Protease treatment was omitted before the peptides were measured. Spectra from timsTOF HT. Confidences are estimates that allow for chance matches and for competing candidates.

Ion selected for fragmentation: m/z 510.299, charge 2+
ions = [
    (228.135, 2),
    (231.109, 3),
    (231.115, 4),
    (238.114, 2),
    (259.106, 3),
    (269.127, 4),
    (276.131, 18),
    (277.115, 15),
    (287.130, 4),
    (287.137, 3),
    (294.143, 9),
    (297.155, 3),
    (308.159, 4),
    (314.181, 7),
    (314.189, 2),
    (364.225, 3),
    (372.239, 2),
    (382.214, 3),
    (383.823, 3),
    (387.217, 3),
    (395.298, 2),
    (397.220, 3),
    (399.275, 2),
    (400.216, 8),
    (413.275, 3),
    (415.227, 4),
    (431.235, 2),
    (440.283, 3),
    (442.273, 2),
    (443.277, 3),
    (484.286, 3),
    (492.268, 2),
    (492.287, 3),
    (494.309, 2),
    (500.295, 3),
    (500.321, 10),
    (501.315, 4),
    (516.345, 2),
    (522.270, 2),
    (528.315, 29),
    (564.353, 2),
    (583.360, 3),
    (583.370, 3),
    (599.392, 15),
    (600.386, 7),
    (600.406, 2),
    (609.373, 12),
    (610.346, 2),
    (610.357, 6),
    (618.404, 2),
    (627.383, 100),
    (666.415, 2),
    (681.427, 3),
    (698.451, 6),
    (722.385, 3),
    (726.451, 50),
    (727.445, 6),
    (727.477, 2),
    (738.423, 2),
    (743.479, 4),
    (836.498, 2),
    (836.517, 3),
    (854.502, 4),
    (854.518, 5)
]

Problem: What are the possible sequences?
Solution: KGQTLVVQF
P(correct): 99%
Not ruled out: -

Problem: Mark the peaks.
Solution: 228.135 (internal VQ); 276.131 (y2-H2O); 277.115 (y2-NH3); 294.143 (y2); 297.155 (b3-NH3); 314.181 (b3); 314.189 (b6++); 397.220 (b4-H2O); 400.216 (internal GQTL); 413.275 (internal TLVV); 415.227 (b4); 440.283 (internal LVVQ); 492.287 (y4); 528.315 (b5); 609.373 (b6-H2O); 610.357 (b6-NH3); 627.383 (b6); 698.451 (a7); 726.451 (b7); 836.498 (b8-H2O); 854.502 (b8)

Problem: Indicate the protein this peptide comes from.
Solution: Calreticulin (Calr, P14211), residues 87 to 95.

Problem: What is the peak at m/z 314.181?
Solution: m/z 314.181: b3, the first 3 residues (KGQ), charge 1+.